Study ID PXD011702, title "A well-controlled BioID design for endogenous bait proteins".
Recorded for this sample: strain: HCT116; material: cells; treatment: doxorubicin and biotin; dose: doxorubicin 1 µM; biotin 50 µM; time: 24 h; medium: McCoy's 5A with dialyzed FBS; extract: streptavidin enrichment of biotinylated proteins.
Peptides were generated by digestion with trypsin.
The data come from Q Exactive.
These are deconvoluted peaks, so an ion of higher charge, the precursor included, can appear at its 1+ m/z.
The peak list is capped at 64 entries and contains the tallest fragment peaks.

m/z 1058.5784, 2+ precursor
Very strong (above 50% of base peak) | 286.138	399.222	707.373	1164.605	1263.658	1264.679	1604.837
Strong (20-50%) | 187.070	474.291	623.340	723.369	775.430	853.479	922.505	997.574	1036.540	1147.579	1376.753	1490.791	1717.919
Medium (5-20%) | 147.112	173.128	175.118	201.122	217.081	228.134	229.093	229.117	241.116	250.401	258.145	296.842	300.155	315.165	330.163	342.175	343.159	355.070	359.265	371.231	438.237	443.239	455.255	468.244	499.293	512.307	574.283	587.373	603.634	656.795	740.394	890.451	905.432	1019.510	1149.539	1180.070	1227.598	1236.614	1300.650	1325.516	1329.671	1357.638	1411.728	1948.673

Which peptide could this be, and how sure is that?
DAVLLNNIVQNFGMLDLVK
Confidence in the match: 0.99

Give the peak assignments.
147.112 = y(1), 359.265 = y(3), 474.291 = y(4), 587.373 = y(5), 775.430 = y(7), 922.505 = y(8), 1036.540 = y(9), 1164.605 = y(10), 1263.658 = y(11), 1376.753 = y(12), 1490.791 = y(13), 1604.837 = y(14), 1717.919 = y(15), 187.070 = b(2), 286.138 = b(3), 399.222 = b(4), 512.307 = b(5), 740.394 = b(7), 853.479 = b(8), 1019.510 = y(9)-17, 1147.579 = y(10)-17, 574.283 = y(10)-17^2, 623.340 = y(11)-18^2, 723.369 = b(7)-17, 258.145 = a(3), 201.122 = int LD-28, 228.134 = int LN, 229.093 = int NN, 229.117 = int LD, 342.175 = int LNN

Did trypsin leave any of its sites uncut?
Zero.

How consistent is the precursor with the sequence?
The calculated value is m/z 1058.5772, and the resulting error is +1.2 ppm.